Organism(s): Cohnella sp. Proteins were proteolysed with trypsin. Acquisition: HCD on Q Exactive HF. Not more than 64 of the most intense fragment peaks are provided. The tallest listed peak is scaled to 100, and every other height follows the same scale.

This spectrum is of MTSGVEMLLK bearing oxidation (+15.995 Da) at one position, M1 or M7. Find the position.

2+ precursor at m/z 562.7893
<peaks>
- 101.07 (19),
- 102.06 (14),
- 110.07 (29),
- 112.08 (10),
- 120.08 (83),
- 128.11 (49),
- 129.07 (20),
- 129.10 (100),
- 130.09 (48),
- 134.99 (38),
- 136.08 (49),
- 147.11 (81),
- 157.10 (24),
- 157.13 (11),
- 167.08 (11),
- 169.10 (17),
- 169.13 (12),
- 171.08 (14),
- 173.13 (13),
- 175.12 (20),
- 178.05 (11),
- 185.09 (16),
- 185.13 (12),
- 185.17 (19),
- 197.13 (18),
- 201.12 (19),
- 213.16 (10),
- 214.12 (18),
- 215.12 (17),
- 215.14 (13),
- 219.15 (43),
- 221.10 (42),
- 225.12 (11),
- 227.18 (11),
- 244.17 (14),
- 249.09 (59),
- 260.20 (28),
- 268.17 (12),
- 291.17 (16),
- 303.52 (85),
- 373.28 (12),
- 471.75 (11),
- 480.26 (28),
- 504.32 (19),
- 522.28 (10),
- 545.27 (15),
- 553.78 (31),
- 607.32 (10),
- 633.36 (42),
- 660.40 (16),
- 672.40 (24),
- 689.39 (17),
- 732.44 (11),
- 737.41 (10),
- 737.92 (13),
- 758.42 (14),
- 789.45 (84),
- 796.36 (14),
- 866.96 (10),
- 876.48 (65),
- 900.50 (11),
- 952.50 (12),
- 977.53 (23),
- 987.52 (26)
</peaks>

A fit to b2 at 249.09, y7 at 789.45 and y8 at 876.48 is obtained with M1 and not with M7. The position is M1, as in M[Oxidation]TSGVEMLLK.

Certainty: 99%
Annotated peaks:
102.06: imm. E
129.10: y1-H2O
130.09: y1-NH3
147.11: y1
185.09: b2-CH4SO
221.10: a2
249.09: b2
260.20: y2
373.28: y3
480.26: y9-H2O++
504.32: y4
553.78: p-H2O++
633.36: y5
732.44: y6
789.45: y7
876.48: y8
977.53: y9